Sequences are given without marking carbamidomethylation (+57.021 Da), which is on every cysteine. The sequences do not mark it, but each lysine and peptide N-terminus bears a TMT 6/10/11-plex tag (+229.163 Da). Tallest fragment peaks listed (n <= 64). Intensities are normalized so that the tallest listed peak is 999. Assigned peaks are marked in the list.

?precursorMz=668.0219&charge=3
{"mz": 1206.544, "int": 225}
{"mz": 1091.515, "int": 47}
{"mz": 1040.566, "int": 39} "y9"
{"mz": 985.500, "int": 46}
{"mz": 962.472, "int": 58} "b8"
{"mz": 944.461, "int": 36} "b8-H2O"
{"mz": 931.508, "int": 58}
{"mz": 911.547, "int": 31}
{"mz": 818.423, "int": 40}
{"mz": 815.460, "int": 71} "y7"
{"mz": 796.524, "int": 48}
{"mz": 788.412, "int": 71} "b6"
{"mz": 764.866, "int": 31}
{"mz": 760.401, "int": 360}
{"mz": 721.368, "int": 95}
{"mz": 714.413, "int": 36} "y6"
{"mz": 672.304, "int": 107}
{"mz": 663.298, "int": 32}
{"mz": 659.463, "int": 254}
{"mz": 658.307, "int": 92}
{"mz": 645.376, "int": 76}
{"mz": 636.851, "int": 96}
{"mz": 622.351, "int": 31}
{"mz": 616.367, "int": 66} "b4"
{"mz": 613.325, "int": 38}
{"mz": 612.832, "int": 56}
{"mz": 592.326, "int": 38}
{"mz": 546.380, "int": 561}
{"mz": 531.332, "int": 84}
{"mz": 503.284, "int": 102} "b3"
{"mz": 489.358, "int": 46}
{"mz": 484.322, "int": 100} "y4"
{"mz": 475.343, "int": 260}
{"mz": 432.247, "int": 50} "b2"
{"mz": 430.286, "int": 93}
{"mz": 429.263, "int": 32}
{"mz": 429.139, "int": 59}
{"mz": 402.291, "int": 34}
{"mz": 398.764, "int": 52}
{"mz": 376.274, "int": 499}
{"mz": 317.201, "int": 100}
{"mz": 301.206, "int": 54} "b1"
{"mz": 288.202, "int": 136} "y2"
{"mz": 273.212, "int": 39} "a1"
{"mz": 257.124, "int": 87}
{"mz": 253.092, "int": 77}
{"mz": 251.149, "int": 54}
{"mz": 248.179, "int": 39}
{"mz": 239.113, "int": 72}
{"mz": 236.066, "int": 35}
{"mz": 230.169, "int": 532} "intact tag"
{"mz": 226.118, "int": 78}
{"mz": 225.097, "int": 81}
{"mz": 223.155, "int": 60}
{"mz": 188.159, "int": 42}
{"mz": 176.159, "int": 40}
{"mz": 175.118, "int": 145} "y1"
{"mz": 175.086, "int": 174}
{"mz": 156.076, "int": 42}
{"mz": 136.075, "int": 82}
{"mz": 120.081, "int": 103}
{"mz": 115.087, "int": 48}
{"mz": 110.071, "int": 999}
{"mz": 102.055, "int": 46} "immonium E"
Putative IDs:
- AMALGDSSPQTTEPVLR - 90%
PTMs: only the fixed ones
Formula: C82[13C]4H145N22[15N]O29S
Calculated monoisotopic mass: 2001.0404 Da
Error: +1.7 ppm
Backbone bonds with an ion: 11 of 16
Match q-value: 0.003
Organism: Mus musculus
Measured neutral mass: 2001.044 Da

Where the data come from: Sample from Mus musculus. Sample details: material: CD4+ T cell blasts; extract: streptavidin affinity purification; mixed: p110δ-AviTag vs control pull-down, unstimulated vs TCR-stimulated. Digest: trypsin. Peptides were fragmented with HCD and the spectra were recorded on Q Exactive Plus.